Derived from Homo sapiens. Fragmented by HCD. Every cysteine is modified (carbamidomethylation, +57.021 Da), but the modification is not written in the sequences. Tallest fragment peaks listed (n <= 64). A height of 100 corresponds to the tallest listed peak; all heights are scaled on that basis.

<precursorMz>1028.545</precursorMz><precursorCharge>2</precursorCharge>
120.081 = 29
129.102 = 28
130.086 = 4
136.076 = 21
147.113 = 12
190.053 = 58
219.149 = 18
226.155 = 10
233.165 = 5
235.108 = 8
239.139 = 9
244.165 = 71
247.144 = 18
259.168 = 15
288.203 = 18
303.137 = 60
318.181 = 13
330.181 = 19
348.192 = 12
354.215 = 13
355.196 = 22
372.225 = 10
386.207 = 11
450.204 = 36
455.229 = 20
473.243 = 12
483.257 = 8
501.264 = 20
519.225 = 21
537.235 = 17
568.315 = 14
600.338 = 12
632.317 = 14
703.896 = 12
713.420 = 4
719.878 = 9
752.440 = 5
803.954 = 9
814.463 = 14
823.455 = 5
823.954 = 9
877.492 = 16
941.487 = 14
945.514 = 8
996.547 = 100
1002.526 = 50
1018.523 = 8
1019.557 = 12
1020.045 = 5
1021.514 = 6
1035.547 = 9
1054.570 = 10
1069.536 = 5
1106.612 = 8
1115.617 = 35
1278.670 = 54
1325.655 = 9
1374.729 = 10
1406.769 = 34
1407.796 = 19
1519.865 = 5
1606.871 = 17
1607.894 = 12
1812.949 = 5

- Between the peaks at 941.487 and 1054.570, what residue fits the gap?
  Spacing 113.083 -> leucine or isoleucine (L/I), residue mass 113.084.

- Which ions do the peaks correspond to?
  * 147.113 = y1 +K
* 244.165 = y2 +P
* 372.225 = y3 +Q
* 501.264 = y4 +E
* 600.338 = y5 +V
* 713.420 = y6 +L
* 814.463 = y7 +T
* 945.514 = y8 +M
* 1002.526 = y9 +G
* 1115.617 = y10 +L
* 1278.670 = y11 +Y
* 1406.769 = y12 +K
* 703.896 = y12^2
* 1519.865 = y13 +L
* 1606.871 = y14 +S
* 803.954 = y14^2
* 877.492 = y15^2 +F
* 190.053 = b1 +(ac)-M(ox)
* 303.137 = b2 +L
* 450.204 = b3 +F
* 537.235 = b4 +S
* 941.487 = b7 +LKY
* 1054.570 = b8 +L
* 1812.949 = b15
* 129.102 = y1-H2O
* 130.086 = y1-NH3
* 226.155 = y2-H2O
* 354.215 = y3-H2O
* 355.196 = y3-NH3
* 483.257 = y4-H2O
* 239.139 = b2-CH4SO
* 386.207 = b3-CH4SO
* 473.243 = b4-CH4SO
* 519.225 = b4-H2O
* 632.317 = b5-H2O
* 1325.655 = b11-H2O
* 719.878 = b12-H2O^2
* 996.547 = p-CH4SO^2
* 1019.557 = p-H2O^2
* 1020.045 = p-NH3^2
* 235.108 = FS internal
* 330.181 = LFS-H2O internal
* 348.192 = LFS internal
* 120.081 = imm(F)
* 136.076 = imm(Y)

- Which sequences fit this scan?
  (ac)-M(ox)LFSLKYLGMTLVEQPK
Conf.: very strong, 99%
Not ruled out: none

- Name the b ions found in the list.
  b1, b2, b3, b4, b7, b8 and b15.

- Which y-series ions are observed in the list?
  y1, y2, y3, y4, y5, y6, y7, y8, y9, y10, y11, y12, y13, y14 and y15.

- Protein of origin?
  Low density lipoprotein receptor adapter protein 1 (LDLRAP1, Q5SW96), residues 46 to 62.

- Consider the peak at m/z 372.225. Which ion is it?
  The peak at m/z 372.225 comes from y3, that is, the last 3 residues (QPK), charge 1+.